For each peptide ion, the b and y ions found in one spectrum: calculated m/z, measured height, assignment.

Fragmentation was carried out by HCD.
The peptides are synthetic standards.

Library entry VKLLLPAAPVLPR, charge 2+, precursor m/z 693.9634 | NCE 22
228.171	77	b2
272.172	14	y2
341.255	47	b3
385.256	2	y3
410.756	16	y8 2+
454.339	98	b4
567.423	583	b5
580.382	10	y11 2+
581.377	48	y5
644.429	27	y12 2+
652.414	16	y6
664.476	14	b6
723.451	18	y7
735.513	15	b7
806.550	34	b8
820.504	999	y8
933.588	150	y9
1046.672	78	y10
1115.755	10	b11
1159.756	96	y11

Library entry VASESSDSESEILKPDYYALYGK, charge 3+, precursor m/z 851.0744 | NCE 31
147.113	284	y1
171.113	999	b2
204.134	387	y2
258.145	228	b3
367.198	570	y3
480.282	249	y4
551.319	179	y5
830.435	457	y14 2+
894.956	153	y15 2+
938.472	180	y16 2+
1039.502	214	y18 2+
1083.018	344	y19 2+
1089.525	809	y9
1147.539	206	y20 2+
1217.620	187	y10
1226.574	262	y22 2+

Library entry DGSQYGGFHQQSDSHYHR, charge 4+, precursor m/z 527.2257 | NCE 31
173.056	213	b2
175.119	178	y1
238.124	13	y3 2+
260.088	89	b3
306.654	122	y4 2+
312.178	116	y2
350.170	442	y5 2+
388.146	50	b4
407.683	11	y6 2+
432.194	126	y10 3+
451.199	43	y7 2+
475.241	255	y3
481.217	23	y11 3+
500.224	138	y12 3+
515.228	50	y8 2+
519.231	933	y13 3+
573.585	999	y14 3+
579.258	119	y9 2+
612.300	46	y4
616.272	21	y15 3+
645.282	54	y16 3+
647.787	134	y10 2+
664.289	52	y17 3+
699.332	47	y5
721.321	28	y11 2+
749.832	55	y12 2+
778.343	228	y13 2+
814.359	21	y6
859.875	170	y14 2+
901.391	37	y7
1029.450	28	y8

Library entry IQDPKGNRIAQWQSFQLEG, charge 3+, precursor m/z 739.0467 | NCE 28
205.082	144	y2
242.150	211	b2
318.166	126	y3
357.177	190	b3
547.309	23	b10 2+
611.339	117	b11 2+
704.378	141	b12 2+
768.408	383	b13 2+
811.924	497	b14 2+
885.458	440	b15 2+
949.487	999	b16 2+
1006.029	205	b17 2+
1221.670	34	b11

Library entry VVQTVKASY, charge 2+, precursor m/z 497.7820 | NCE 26
182.081	202	y1
199.144	597	b2
269.113	76	y2
284.160	8	y5 2+
327.203	168	b3
328.211	22	b6 2+
340.150	25	y3
398.714	350	y7 2+
407.245	10	b8 2+
428.250	39	b4
448.248	146	y8 2+
468.245	194	y4
527.319	22	b5
567.314	157	y5
668.361	588	y6
726.451	52	b7
796.420	999	y7
813.483	110	b8
895.488	100	y8

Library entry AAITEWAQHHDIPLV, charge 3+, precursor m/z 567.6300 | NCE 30
118.086	690	y1
143.081	185	b2
231.170	121	y2
256.166	39	b3
328.223	475	y3
357.213	77	b4
630.791	994	b11 2+
687.333	999	b12 2+
723.362	105	y12 2+
735.860	273	b13 2+
779.904	98	y13 2+

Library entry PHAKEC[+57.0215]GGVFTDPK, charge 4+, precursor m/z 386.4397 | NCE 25
147.113	97	y1
230.624	13	y4 2+
235.119	131	b2
244.166	999	y2
282.150	9	b5 2+
304.158	26	y5 2+
306.156	21	b3
359.193	49	y3
362.166	13	b6 2+
390.677	14	b7 2+
419.187	196	b8 2+
434.251	18	b4
460.240	272	y4
468.721	469	b9 2+
542.256	57	b10 2+
563.294	27	b5
607.309	74	y5
723.324	13	b6
837.367	65	b8
936.436	22	b9